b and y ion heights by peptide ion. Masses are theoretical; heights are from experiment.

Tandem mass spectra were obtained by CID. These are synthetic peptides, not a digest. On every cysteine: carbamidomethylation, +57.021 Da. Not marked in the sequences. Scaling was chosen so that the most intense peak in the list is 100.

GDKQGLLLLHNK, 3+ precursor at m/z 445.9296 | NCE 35
147.1128	3	y1
173.0557	3	b2
199.6110	14	y3++
243.6190	3	b5++
256.1530	12	y4++
261.1557	24	y2
300.1610	3	b6++
301.1506	5	b3
312.6950	36	y5++
356.7030	6	b7++
369.2371	30	y6++
398.2146	55	y3
413.2451	7	b8++
425.7791	4	y7++
429.2092	8	b4
454.2898	5	y8++
469.7871	3	b9++
486.2307	3	b5
511.2987	100	y4
518.3191	13	y9++
538.3166	20	b10++
582.3666	36	y10++
595.3380	17	b11++
599.3148	32	b6
624.3828	78	y5
639.8801	2	y11++
712.3988	37	b7
737.4669	18	y6
825.4828	15	b8
938.5670	3	b9

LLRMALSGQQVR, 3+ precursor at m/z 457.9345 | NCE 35
175.1190	9	y1
201.6266	3	y3++
227.1754	2	b2
257.6621	2	b4++
265.6559	6	y4++
274.1874	14	y2
293.1807	5	b5++
294.1666	18	y5++
337.6826	53	y6++
349.7227	36	b6++
383.2765	3	b3
393.2387	21	b7++
394.2247	2	y7++
402.2459	23	y3
421.7495	18	b8++
429.7432	3	y8++
485.7787	20	b9++
530.3045	20	y4
549.8080	23	b10++
573.3140	14	y10++
585.3541	100	b5
587.3260	33	y5
599.3423	9	b11++
629.8561	6	y11++
674.3580	38	y6
698.4382	32	b6
785.4702	12	b7
787.4421	3	y7
842.4917	3	b8

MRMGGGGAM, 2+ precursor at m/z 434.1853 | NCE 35
150.0583	30	y1
221.0954	6	y2
278.1169	2	y3
288.1489	13	b2
324.1412	1	b7++
335.1384	4	y4
359.6598	28	b8++
392.1598	2	y5
419.1894	4	b3
449.1813	2	y6
476.2108	3	b4
533.2323	3	b5
580.2218	15	y7
590.2537	6	b6
647.2752	13	b7
718.3123	100	b8
736.3229	4	y8

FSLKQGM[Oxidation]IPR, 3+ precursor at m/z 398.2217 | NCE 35
235.1077	20	b2
266.6492	1	y4++
272.1717	7	y2
295.1600	1	y5++
331.1870	1	b6++
359.1892	2	y6++
385.2558	4	y3
423.2367	14	y7++
461.2468	2	b8++
479.7787	100	y8++
523.2948	62	y9++
532.2912	2	y4
589.3126	2	y5
717.3712	4	y6
808.4022	1	b7

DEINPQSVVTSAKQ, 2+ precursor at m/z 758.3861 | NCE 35
245.0768	15	b2
275.1714	7	y2
346.2085	4	y3
358.1609	14	b3
433.2405	13	y4
472.2038	22	b4
474.2614	1	y9++
522.7878	12	y10++
534.2882	36	y5
569.2566	3	b5
579.8093	13	y11++
633.3566	28	y6
636.3513	32	y12++
685.3515	14	b13++
697.3151	8	b6
700.8726	12	y13++
732.4250	12	y7
784.3472	4	b7
819.4570	13	y8
883.4156	17	b8
947.5156	3	y9
982.4840	30	b9
1044.5684	100	y10
1083.5317	14	b10
1158.6113	47	y11
1170.5637	5	b11
1241.6008	15	b12
1271.6954	3	y12
1369.6958	6	b13

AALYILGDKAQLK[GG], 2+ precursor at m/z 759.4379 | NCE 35
256.1656	5	b3
261.1557	27	y1
374.2398	39	y2
419.2289	21	b4
502.2984	4	y3
532.3130	38	b5
550.3271	2	y9++
572.8217	4	b11++
573.3355	11	y4
629.3637	1	b12++
631.8588	12	y10++
645.3970	32	b6
688.4008	12	y11++
701.4304	17	y5
702.4185	82	b7
723.9194	3	y12++
816.4574	19	y6
817.4454	15	b8
873.4789	100	y7
945.5404	6	b9
986.5629	63	y8
1016.5775	18	b10
1099.6470	22	y9
1144.6361	43	b11
1257.7201	55	b12
1262.7103	4	y10

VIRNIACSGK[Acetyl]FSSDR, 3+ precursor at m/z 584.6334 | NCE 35
175.1190	5	y1
185.1341	3	b3++
189.0926	2	y3++
213.1598	1	b2
232.6086	1	y4++
242.1555	1	b4++
290.1459	7	y2
298.6976	1	b5++
306.1428	7	y5++
334.2161	8	b6++
369.2609	4	b3
377.1779	24	y3
391.1956	12	y6++
414.2314	13	b7++
419.7063	9	y7++
457.7475	10	b8++
463.2223	18	y8++
464.2100	68	y4
483.3038	3	b4
486.2582	12	b9++
543.2377	22	y9++
571.3110	100	b10++
578.7562	66	y10++
596.3879	13	b5
611.2784	93	y5
635.2982	3	y11++
644.8452	48	b11++
667.4250	21	b6
688.3612	33	b12++
692.3197	4	y12++
731.8772	8	b13++
770.3702	24	y13++
781.3839	16	y6
789.3907	16	b14++
826.9123	10	y14++
827.4556	22	b7
838.4053	18	y7
914.4877	6	b8
925.4374	24	y8
971.5091	4	b9
1085.4680	6	y9
1141.6146	5	b10